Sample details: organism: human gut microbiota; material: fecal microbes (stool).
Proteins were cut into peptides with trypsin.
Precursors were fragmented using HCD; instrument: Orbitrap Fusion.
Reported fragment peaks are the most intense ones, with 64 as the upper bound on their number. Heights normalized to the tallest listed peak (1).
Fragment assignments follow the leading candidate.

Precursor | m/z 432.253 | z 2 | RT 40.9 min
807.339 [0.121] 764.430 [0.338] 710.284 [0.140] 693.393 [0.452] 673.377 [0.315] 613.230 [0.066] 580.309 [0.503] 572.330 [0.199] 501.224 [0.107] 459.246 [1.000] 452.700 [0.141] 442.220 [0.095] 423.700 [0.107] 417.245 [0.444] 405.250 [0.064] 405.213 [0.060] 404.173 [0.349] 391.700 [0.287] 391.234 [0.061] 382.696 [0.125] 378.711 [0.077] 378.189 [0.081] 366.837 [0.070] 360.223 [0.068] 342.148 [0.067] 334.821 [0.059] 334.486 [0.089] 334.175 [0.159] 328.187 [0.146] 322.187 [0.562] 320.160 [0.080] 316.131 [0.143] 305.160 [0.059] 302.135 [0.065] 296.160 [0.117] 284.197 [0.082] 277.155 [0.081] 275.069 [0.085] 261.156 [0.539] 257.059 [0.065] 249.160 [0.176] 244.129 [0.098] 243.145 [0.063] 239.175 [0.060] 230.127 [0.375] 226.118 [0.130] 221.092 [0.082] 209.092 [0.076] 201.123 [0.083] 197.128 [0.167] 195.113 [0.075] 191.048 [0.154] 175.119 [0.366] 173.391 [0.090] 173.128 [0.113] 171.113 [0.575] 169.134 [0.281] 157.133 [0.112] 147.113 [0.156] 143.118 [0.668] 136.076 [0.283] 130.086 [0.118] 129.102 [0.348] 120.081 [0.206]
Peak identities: 147.11 is y1, 261.16 is y2, 360.22 is y3, 417.25 is y4, 580.31 is y5, 693.39 is y6, 764.43 is y7, 171.11 is b2, 284.20 is b3, 129.10 is y1-H2O, 130.09 is y1-NH3, 243.15 is y2-H2O, 244.13 is y2-NH3, 143.12 is a2, 320.16 is YGV internal, 334.18 is LYG internal, 405.21 is ALYG internal, 136.08 is imm. Y
ID: VALYGVNK (firm)
Mods: none
Theoretical neutral mass: 862.4913 Da
Explained intensity: 40%
Bond coverage: 7 of 7
Observed mass: 862.491 Da